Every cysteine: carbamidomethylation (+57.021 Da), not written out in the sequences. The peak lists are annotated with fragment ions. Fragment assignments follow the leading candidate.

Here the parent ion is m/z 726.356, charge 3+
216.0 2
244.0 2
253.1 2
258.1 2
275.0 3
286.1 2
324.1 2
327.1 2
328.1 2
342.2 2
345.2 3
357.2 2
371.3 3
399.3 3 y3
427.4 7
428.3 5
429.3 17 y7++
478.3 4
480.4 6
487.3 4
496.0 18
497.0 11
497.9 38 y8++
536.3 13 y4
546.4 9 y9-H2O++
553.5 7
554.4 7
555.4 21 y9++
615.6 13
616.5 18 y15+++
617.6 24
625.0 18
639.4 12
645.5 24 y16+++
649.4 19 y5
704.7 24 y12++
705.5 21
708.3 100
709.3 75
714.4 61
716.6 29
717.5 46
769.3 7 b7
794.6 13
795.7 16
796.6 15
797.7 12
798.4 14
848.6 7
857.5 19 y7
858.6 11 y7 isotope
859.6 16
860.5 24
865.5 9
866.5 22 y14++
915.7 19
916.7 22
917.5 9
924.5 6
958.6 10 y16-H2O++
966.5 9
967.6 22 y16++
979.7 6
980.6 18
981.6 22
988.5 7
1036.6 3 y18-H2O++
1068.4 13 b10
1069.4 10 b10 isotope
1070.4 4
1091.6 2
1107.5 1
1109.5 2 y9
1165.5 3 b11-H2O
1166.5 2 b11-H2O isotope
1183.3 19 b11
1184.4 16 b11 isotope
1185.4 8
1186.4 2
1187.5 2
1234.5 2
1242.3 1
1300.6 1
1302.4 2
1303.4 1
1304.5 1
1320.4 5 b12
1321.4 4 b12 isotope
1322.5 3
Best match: SGVSDHWALDDHHALHLTR[Label:13C(6)15N(4)]
Estimated confidence: very high
Modifications: a heavy SILAC label on R19
Matched intensity: 32%
Protein's organism: Homo sapiens
Residues whose order the peaks leave open: S1-V3, H6-W7, A8-D10, H13-A14, L17-R19

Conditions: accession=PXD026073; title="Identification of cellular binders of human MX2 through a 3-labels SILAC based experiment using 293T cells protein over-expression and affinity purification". The biological material was derived from Homo sapiens. Recorded for this sample: strain: 293T; material: cell lysate; extract: streptavidin affinity purification. Digestion enzyme: trypsin. Instrument: LTQ Orbitrap Velos. Fragments were measured at unit resolution, so match them within 0.5 m/z.